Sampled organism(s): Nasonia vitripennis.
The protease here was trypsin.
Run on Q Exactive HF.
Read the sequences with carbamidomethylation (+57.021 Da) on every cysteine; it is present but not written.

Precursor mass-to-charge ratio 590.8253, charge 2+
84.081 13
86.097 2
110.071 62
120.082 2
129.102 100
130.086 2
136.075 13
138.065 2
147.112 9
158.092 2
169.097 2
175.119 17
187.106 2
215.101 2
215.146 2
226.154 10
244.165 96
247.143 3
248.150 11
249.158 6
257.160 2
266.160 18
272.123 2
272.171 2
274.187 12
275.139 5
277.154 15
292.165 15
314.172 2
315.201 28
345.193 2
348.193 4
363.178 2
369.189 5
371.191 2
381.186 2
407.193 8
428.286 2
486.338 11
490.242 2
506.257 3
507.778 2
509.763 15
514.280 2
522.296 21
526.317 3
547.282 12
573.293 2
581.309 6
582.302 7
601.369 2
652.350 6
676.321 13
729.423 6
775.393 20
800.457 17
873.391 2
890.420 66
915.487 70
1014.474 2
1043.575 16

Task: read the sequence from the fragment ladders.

Precursor neutral mass is 1179.636 Da (m/z 590.8253, charge state 2+).

y ions: C-terminus first, starting mass water plus a proton (19.018):
y1 175.119: +156.101 = R
y2 274.187: +99.068 = V
y4 486.338: +212.151 = a gap, perhaps L/I + V
y5 601.369: +115.031 = D
y6 729.423: +128.054 = Q
y7 800.457: +71.034 = A
y8 915.487: +115.030 = D
y9 1043.575: +128.088 = K
MH+ - last y ion: 137.07 = H

From a start of one proton (1.007), the b ions read from the N-terminal end:
b2 266.160: +265.153 = a gap, perhaps H + K
b3 381.186: +115.026 = D

These singly charged ions give only part of the sequence: HKDAQD{212.151}VR.

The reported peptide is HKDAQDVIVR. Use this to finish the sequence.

- VI: calculated 212.152, observed 212.151
Peptide mass: 1179.636 Da (calculated).

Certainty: 0.99
Fragment annotation:
mz,ion
175.119,y1 +R
274.187,y2 +V
486.338,y4 +VI
601.369,y5 +D
729.423,y6 +Q
800.457,y7 +A
915.487,y8 +D
1043.575,y9 +K
522.296,y9^2
266.160,b2 +HK
381.186,b3 +D
158.092,y1-17
257.160,y2-17
248.150,b2-18
363.178,b3-18
187.106,internal-DV-28
215.101,internal-DV
84.081,immonium K-17
86.097,immonium L/I
110.071,immonium H
Probably co-isolated: YKDVESGEVR/2 at m/z 591.29, with b2 292.165, b3 407.193, b4 506.257, y5 547.282, y6 676.321, y7 775.393, y8 890.420